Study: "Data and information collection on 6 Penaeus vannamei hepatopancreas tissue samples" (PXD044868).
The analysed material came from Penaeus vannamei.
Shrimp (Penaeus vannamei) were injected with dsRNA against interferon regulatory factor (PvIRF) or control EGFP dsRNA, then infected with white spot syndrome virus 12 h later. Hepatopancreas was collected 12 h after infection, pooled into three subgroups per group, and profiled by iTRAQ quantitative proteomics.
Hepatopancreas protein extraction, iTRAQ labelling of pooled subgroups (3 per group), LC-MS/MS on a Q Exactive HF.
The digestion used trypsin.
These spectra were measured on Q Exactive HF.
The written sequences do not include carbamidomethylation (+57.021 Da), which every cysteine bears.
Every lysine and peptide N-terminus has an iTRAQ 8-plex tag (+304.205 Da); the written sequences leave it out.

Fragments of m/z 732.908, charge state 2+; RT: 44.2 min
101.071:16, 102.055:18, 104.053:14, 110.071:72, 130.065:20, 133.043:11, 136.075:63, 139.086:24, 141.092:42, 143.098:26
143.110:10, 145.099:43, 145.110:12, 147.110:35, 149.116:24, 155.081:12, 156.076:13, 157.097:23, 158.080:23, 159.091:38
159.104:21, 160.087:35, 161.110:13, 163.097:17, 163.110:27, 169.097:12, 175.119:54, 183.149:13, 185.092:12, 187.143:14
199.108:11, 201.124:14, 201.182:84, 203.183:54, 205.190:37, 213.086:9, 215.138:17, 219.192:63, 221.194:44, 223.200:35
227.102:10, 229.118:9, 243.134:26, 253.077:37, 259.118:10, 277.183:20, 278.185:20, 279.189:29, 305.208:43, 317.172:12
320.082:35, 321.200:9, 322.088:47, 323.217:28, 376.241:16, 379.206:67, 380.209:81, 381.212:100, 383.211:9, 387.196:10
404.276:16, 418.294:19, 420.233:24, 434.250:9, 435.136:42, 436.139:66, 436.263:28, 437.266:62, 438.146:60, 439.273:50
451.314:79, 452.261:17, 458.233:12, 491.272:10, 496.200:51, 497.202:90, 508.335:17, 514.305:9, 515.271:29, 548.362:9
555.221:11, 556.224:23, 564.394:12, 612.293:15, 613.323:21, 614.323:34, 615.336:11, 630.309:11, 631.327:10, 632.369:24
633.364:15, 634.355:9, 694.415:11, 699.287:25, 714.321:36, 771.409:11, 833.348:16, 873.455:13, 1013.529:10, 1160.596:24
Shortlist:
- FTSMWGK, uncertain
Ion assignments: M immonium 104.053; W immonium 159.091; cleaved tag 305.208; y1 451.314; y2 508.335; y3 694.415; y6 1013.529